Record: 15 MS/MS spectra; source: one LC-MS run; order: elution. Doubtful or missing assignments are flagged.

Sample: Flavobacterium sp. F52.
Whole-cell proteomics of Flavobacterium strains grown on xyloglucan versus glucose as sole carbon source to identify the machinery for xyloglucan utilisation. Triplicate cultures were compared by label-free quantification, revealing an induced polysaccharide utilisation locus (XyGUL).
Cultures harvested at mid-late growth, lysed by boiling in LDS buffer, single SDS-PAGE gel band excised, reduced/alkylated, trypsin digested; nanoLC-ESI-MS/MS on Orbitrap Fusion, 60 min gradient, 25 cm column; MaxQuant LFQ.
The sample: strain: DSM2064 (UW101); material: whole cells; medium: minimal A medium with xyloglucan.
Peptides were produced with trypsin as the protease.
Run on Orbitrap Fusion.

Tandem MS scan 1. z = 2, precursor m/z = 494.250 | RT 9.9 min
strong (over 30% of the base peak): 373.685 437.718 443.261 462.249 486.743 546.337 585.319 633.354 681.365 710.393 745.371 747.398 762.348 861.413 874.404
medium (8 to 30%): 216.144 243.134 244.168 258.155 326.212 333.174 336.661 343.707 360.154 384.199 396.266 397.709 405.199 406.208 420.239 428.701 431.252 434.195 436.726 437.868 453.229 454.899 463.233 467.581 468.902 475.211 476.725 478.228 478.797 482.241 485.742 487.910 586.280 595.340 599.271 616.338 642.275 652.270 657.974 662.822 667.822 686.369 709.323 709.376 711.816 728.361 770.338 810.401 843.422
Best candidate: IEM(ox)HAGVSK
Estimated confidence: fairly high
Runners-up: none
PTMs: oxidation on M3
Intensity explained: 23%
Stretches of unproven order: M3-K9
Peak labels: 745.37 = y7, 874.40 = y8, 243.13 = b2, 443.26 = y5-H2O, 681.37 = y7-CH4SO, 428.70 = y8-H2O++, 463.23 = b4-CH4SO, 462.25 = precursor-CH4SO++, 485.74 = precursor-NH3++

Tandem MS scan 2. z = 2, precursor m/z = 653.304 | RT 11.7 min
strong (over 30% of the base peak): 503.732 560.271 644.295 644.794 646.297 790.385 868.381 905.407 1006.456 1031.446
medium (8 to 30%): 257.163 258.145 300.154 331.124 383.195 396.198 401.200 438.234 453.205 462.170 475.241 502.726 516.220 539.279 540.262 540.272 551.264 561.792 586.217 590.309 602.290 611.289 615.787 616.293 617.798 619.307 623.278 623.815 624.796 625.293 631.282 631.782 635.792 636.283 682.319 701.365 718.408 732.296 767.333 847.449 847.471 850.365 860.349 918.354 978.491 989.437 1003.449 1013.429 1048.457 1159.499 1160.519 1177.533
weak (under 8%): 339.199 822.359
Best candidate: GEITDHNTYQK
Estimated confidence: high
Runners-up: none
PTMs: none
Intensity explained: 64%
Stretches of unproven order: H6-N7
Peak labels: 438.23 = y3, 539.28 = y4, 790.39 = y6, 905.41 = y7, 453.21 = y7++, 1006.46 = y8, 503.73 = y8++, 560.27 = y9++, 624.80 = y10++, 300.15 = b3, 401.20 = b4, 516.22 = b5, 767.33 = b7, 868.38 = b8, 1031.45 = b9, 1159.50 = b10, 257.16 = y2-H2O, 258.15 = y2-NH3, 989.44 = y8-NH3, 551.26 = y9-H2O++, 615.79 = y10-H2O++, 616.29 = y10-NH3++, 383.20 = b4-H2O, 850.37 = b8-H2O, 1013.43 = b9-H2O, 1003.45 = a9, 644.30 = precursor-H2O++, 644.79 = precursor-NH3++, 625.29 = y10++ M+1

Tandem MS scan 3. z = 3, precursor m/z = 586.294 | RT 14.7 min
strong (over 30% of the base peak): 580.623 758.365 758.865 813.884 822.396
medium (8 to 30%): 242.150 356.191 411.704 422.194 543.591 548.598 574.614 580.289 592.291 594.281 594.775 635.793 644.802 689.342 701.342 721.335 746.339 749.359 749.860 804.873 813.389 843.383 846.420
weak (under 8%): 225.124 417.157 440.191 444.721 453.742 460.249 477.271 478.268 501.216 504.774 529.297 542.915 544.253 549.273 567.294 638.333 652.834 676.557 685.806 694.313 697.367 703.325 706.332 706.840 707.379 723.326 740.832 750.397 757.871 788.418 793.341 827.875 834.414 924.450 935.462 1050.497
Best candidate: LQNLTHDTIEDDKSK
Estimated confidence: high
Runners-up: none
PTMs: none
Intensity explained: 65%
Stretches of unproven order: D12-K15
Peak labels: 477.27 = y4, 592.29 = y5, 721.34 = y6, 834.41 = y7, 935.46 = y8, 1050.50 = y9, 594.28 = y10++, 644.80 = y11++, 701.34 = y12++, 758.37 = y13++, 548.60 = y14+++, 242.15 = b2, 356.19 = b3, 707.38 = b6, 822.40 = b7, 411.70 = b7++, 703.33 = y6-H2O, 635.79 = y11-H2O++, 749.36 = y13-H2O++, 749.86 = y13-NH3++, 813.39 = y14-H2O++, 813.88 = y14-NH3++, 225.12 = b2-NH3, 580.29 = precursor-H2O+++, 580.62 = precursor-NH3+++, 758.87 = y13++ M+1

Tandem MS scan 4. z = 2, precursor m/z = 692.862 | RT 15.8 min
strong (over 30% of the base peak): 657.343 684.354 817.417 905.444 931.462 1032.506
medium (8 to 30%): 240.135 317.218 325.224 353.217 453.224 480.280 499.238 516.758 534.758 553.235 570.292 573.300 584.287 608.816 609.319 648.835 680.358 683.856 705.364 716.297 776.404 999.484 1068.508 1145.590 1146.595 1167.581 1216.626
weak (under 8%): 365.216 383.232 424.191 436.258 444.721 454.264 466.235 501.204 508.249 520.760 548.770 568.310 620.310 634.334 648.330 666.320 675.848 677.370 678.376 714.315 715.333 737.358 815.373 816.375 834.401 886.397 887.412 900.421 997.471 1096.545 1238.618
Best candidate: APALTNHAEYVAK
Estimated confidence: high
Runners-up: none
PTMs: none
Intensity explained: 81%
Stretches of unproven order: none
Peak labels: 317.22 = y3, 480.28 = y4, 609.32 = y5, 680.36 = y6, 817.42 = y7, 931.46 = y8, 466.24 = y8++, 1032.51 = y9, 516.76 = y9++, 1145.59 = y10, 573.30 = y10++, 1216.63 = y11, 608.82 = y11++, 657.34 = y12++, 240.14 = b3, 353.22 = b4, 454.26 = b5, 568.31 = b6, 705.36 = b7, 776.40 = b8, 905.44 = b9, 453.22 = b9++, 1068.51 = b10, 534.76 = b10++, 1167.58 = b11, 584.29 = b11++, 1238.62 = b12, 508.25 = y9-NH3++, 648.84 = y12-NH3++, 436.26 = b5-H2O, 325.22 = a4, 677.37 = a7, 683.86 = precursor-H2O++, 684.35 = precursor-NH3++, 424.19 = int. TNHA, 501.20 = int. HAEY, 1146.60 = y10 M+1

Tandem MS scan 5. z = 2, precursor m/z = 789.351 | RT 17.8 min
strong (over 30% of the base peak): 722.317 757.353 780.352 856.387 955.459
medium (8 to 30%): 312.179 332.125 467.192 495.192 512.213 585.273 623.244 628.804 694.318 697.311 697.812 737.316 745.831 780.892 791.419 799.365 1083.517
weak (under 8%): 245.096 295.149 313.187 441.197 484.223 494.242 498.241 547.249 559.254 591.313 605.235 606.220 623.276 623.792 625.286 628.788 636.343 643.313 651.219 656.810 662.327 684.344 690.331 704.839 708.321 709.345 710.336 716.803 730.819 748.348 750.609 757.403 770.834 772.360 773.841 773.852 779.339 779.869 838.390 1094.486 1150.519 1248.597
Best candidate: SPM(ox)YQVGDVTGDHR
Estimated confidence: high
Runners-up: none
PTMs: oxidation on M3
Intensity explained: 69%
Stretches of unproven order: G11-D12, H13-R14
Peak labels: 312.18 = y2, 484.22 = y4, 585.27 = y5, 684.34 = y6, 799.37 = y7, 856.39 = y8, 955.46 = y9, 1083.52 = y10, 623.79 = y11++, 697.31 = y12++, 745.83 = y13++, 332.13 = b3, 495.19 = b4, 623.24 = b5, 722.32 = b6, 779.34 = b7, 1094.49 = b10, 295.15 = y2-NH3, 467.19 = y4-NH3, 838.39 = y8-H2O, 737.32 = y13-NH3++, 559.25 = b5-CH4SO, 605.24 = b5-H2O, 606.22 = b5-NH3, 694.32 = a6, 757.35 = precursor-CH4SO++, 780.35 = precursor-H2O++, 245.10 = int. PM(ox)

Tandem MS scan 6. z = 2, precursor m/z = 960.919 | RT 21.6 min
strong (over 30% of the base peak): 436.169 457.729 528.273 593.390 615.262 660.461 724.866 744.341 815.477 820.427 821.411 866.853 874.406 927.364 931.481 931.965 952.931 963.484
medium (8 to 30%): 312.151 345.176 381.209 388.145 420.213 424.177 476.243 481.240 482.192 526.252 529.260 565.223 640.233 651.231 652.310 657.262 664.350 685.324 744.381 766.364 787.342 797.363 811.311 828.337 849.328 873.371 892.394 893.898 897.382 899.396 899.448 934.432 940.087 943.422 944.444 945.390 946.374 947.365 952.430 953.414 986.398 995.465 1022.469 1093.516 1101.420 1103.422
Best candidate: HENTC(cam)SVASDPNIDFSK
Estimated confidence: fairly high
Runners-up: none
PTMs: carbamidomethylation on C5
Intensity explained: 14%
Stretches of unproven order: E2-T4, C5-V7, P11-D14, F15-K17
Peak labels: 381.21 = y3, 820.43 = y7, 1022.47 = y9, 1093.52 = y10, 892.39 = y16++, 482.19 = b4, 828.34 = b7, 986.40 = b9, 1101.42 = b10, 811.31 = b7-NH3

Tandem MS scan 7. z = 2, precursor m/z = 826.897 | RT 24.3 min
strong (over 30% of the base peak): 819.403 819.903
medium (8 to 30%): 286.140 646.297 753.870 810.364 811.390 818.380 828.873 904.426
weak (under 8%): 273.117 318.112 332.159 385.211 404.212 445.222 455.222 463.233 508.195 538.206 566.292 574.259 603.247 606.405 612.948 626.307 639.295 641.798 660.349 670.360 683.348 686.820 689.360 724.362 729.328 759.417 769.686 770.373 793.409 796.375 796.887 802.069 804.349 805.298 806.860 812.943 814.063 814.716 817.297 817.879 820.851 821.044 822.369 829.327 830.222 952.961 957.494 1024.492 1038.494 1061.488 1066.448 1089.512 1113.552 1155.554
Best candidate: FHVNQMTAGTFTGNK
Estimated confidence: fairly high
Runners-up: none
PTMs: none
Intensity explained: 9%
Stretches of unproven order: F1-N4, M6-A8, G9-T10, F11-K15
Peak labels: 566.29 = y5, 724.36 = y7, 1155.55 = y11, 626.31 = b5, 817.88 = precursor-H2O++, 818.38 = precursor-NH3++

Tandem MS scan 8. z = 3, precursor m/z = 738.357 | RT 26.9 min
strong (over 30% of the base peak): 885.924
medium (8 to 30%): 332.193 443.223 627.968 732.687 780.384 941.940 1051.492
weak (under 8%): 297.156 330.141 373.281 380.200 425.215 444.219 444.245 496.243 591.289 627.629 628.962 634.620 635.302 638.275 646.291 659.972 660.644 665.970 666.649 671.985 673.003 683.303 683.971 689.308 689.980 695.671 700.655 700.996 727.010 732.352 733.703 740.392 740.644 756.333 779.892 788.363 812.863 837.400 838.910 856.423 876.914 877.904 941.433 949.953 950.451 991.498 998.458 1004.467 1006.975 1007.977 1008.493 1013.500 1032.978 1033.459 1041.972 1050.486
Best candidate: LSNQPDSGFYLHNHDDLIK
Estimated confidence: high
Runners-up: none
PTMs: none
Intensity explained: 53%
Stretches of unproven order: S7-L11, H12-N13, H14-D16, L17-K19
Peak labels: 373.28 = y3, 740.39 = y6, 991.50 = y8, 496.24 = y8++, 779.89 = y13++, 837.40 = y14++, 885.92 = y15++, 949.95 = y16++, 1006.98 = y17++, 1050.49 = y18++, 443.22 = b4, 876.91 = y15-H2O++, 941.43 = y16-NH3++, 998.46 = y17-NH3++, 1041.97 = y18-NH3++, 297.16 = b3-H2O, 425.22 = b4-H2O, 638.28 = b6-NH3, 732.35 = precursor-H2O+++, 732.69 = precursor-NH3+++, 330.14 = int. SNQ, 950.45 = y16++ M+1

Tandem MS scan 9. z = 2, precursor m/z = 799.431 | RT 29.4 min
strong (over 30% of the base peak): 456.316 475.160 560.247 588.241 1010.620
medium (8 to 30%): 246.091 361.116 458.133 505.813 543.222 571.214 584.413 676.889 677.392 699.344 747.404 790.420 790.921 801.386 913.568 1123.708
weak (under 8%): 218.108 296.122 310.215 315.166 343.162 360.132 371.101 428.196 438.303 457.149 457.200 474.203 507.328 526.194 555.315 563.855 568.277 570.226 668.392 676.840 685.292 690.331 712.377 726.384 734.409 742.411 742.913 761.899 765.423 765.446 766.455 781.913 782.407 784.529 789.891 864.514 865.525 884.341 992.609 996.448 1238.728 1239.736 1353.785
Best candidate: NMNDLPESIKPIVK
Estimated confidence: medium
Runners-up: NMNDLPESLKPIVK, very low
Peak labels (best match): 456.32 = y4, 584.41 = y5, 784.53 = y7, 913.57 = y8, 1010.62 = y9, 505.81 = y9++, 1123.71 = y10, 1238.73 = y11, 676.89 = y12++, 742.41 = y13++, 246.09 = b2, 360.13 = b3, 475.16 = b4, 588.24 = b5, 685.29 = b6, 676.84 = b12++, 726.38 = b13++, 438.30 = y4-H2O, 992.61 = y9-H2O, 457.15 = b4-H2O, 458.13 = b4-NH3, 570.23 = b5-H2O, 571.21 = b5-NH3, 884.34 = b8-NH3, 996.45 = b9-H2O, 560.25 = a5, 790.42 = precursor-H2O++, 790.92 = precursor-NH3++, 343.16 = int. NDL, 361.12 = int. MND, 474.20 = int. MNDL, 555.32 = int. PESIK, 677.39 = y12++ M+1, 742.91 = y13++ M+1, 1239.74 = y11 M+1

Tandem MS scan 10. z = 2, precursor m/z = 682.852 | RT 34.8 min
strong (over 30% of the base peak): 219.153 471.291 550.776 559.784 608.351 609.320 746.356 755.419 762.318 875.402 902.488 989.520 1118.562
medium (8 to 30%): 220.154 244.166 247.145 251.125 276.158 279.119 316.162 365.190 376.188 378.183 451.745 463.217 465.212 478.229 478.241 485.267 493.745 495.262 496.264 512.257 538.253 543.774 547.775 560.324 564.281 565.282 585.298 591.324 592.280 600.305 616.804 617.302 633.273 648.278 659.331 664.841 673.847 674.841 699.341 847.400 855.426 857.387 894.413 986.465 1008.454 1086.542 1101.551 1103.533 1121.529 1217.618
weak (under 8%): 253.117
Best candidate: FVESFFHNLPK
Estimated confidence: high
Runners-up: none
PTMs: none
Intensity explained: 58%
Stretches of unproven order: P10-K11
Peak labels: 244.17 = y2, 471.29 = y4, 608.35 = y5, 755.42 = y6, 902.49 = y7, 451.75 = y7++, 989.52 = y8, 495.26 = y8++, 1118.56 = y9, 559.78 = y9++, 1217.62 = y10, 609.32 = y10++, 247.15 = b2, 376.19 = b3, 463.22 = b4, 894.41 = b7, 1008.45 = b8, 1121.53 = b9, 591.32 = y5-NH3, 550.78 = y9-H2O++, 600.31 = y10-H2O++, 592.28 = b5-H2O, 1103.53 = b9-H2O, 673.85 = precursor-H2O++, 365.19 = int. HNL, 512.26 = int. FHNL

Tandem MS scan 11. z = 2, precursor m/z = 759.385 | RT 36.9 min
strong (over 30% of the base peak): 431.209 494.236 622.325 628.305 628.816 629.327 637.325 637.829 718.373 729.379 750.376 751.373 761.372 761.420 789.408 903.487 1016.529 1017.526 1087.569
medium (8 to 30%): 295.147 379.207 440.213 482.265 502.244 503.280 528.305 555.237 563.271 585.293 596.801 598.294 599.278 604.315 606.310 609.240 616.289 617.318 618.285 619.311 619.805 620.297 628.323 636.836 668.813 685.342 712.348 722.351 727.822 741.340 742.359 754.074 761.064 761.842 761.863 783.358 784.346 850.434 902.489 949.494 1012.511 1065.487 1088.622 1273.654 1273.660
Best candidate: MIWANLATNDIQK
Estimated confidence: fairly high
Runners-up: none
PTMs: none
Intensity explained: 39%
Stretches of unproven order: M1-I2, D10-K13
Peak labels: 503.28 = y4, 617.32 = y5, 718.37 = y6, 789.41 = y7, 902.49 = y8, 1016.53 = y9, 1087.57 = y10, 1273.65 = y11, 637.33 = y11++, 431.21 = b3, 502.24 = b4, 616.29 = b5, 729.38 = b6, 628.32 = y11-H2O++, 628.82 = y11-NH3++, 712.35 = b6-NH3, 750.38 = precursor-H2O++, 1017.53 = y9 M+1

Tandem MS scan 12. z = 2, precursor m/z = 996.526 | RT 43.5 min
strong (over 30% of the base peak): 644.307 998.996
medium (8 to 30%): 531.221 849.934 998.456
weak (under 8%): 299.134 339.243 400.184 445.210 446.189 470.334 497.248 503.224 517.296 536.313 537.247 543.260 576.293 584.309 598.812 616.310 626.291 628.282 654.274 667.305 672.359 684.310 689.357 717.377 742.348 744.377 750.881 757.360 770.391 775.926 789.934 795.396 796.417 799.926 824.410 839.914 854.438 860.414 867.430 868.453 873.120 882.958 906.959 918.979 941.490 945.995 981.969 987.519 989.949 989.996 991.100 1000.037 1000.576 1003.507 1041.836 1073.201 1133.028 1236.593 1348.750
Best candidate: TPSNMIPLGTIAPEFYLK
Estimated confidence: fairly high
Runners-up: none
PTMs: none
Intensity explained: 29%
Stretches of unproven order: P2-N4, P7-L8, G9-A12, P13-K18
Peak labels: 796.42 = y6, 1348.75 = y12, 946.00 = y17++, 400.18 = b4, 531.22 = b5, 644.31 = b6, 854.44 = b8, 626.29 = b6-H2O, 503.22 = a5, 616.31 = a6, 987.52 = precursor-H2O++, 299.13 = int. PSN, 445.21 = int. APEF, 543.26 = int. PSNMI

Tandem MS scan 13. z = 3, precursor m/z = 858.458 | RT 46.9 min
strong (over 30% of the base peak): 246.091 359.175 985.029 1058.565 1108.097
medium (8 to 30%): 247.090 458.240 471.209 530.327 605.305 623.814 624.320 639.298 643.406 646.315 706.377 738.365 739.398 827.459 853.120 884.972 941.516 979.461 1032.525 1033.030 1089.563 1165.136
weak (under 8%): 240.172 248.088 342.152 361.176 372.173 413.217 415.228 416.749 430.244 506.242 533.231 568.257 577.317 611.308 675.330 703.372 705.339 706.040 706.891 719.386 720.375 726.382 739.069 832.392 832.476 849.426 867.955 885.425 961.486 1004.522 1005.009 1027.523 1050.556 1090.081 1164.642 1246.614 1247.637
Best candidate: MNIVFSLDQIQEAAEQIIASKPK
Estimated confidence: fairly high
Runners-up: none
PTMs: none
Intensity explained: 58%
Stretches of unproven order: M1-N2, Q9-I10, Q11-I17, A19-K23
Peak labels: 530.33 = y5, 643.41 = y6, 706.89 = y13++, 827.46 = y15++, 884.97 = y16++, 941.52 = y17++, 985.03 = y18++, 1058.57 = y19++, 1108.10 = y20++, 739.07 = y20+++, 1164.64 = y21++, 246.09 = b2, 359.18 = b3, 458.24 = b4, 605.31 = b5, 342.15 = b3-NH3, 430.24 = a4, 577.32 = a5, 739.40 = y20+++ M+1, 1165.14 = y21++ M+1

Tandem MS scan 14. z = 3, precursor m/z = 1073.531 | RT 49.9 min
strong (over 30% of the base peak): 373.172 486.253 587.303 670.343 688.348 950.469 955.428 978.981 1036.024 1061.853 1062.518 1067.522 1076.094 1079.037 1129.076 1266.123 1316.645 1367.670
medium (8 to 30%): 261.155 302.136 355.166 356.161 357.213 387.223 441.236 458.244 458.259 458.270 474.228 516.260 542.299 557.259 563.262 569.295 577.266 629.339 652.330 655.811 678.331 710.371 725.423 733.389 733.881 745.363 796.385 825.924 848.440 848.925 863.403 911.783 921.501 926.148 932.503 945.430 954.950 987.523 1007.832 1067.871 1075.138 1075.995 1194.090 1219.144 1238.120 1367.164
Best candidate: AETALTTGSMVSLGGFGGYVQFGFDHTIINK
Estimated confidence: fairly high
Runners-up: none
PTMs: none
Intensity explained: 52%
Stretches of unproven order: A1-T3, M10-V11, S12-L13, G15-G23, F24-D25, H26-I29, N30-K31
Peak labels: 261.16 = y2, 725.42 = y6, 987.52 = y8, 950.47 = y17++, 978.98 = y18++, 1079.04 = y20++, 1194.09 = y22++, 1266.12 = y24++, 1316.65 = y25++, 1367.16 = y26++, 302.14 = b3, 373.17 = b4, 486.25 = b5, 587.30 = b6, 688.35 = b7, 745.36 = b8, 1062.52 = b11, 357.21 = y3-NH3, 355.17 = b4-H2O, 569.30 = b6-H2O, 670.34 = b7-H2O, 945.43 = b10-H2O, 458.26 = a5, 1067.52 = precursor-H2O+++, 387.22 = int. TALT, 1367.67 = y26++ M+1

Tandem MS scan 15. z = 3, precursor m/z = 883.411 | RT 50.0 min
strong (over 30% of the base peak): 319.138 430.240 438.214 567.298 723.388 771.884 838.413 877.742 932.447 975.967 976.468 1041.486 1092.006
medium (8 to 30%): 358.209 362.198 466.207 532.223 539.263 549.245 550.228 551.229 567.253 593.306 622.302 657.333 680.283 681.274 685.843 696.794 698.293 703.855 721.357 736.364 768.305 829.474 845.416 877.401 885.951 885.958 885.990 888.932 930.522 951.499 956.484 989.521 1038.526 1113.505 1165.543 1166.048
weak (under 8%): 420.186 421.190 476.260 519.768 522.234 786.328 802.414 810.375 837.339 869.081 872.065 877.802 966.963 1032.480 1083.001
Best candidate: FGNFTMSSSFATGGAFSLDGVHPSAR
Estimated confidence: high
Runners-up: none
PTMs: none
Intensity explained: 81%
Protein: G-D-S-L family lipolytic protein (SAMN02927916_1063, A0ABY0LCL9)
Stretches of unproven order: F1-N3, G14-A15, G20-V21, P23-R26
Peak labels: 430.24 = y4, 567.30 = y5, 723.39 = y7, 362.20 = y7++, 838.41 = y8, 951.50 = y9, 1038.53 = y10, 519.77 = y10++, 593.31 = y11++, 657.33 = y13++, 685.84 = y14++, 736.36 = y15++, 771.88 = y16++, 845.42 = y17++, 888.93 = y18++, 932.45 = y19++, 975.97 = y20++, 1041.49 = y21++, 1092.01 = y22++, 1165.54 = y23++, 319.14 = b3, 466.21 = b4, 567.25 = b5, 698.29 = b6, 966.96 = y20-H2O++, 1032.48 = y21-H2O++, 1083.00 = y22-H2O++, 549.25 = b5-H2O, 550.23 = b5-NH3, 680.28 = b6-H2O, 681.27 = b6-NH3, 768.31 = b7-NH3, 438.21 = a4, 539.26 = a5, 877.40 = precursor-H2O+++, 877.74 = precursor-NH3+++, 420.19 = int. GNFT, 976.47 = y20++ M+1, 1166.05 = y23++ M+1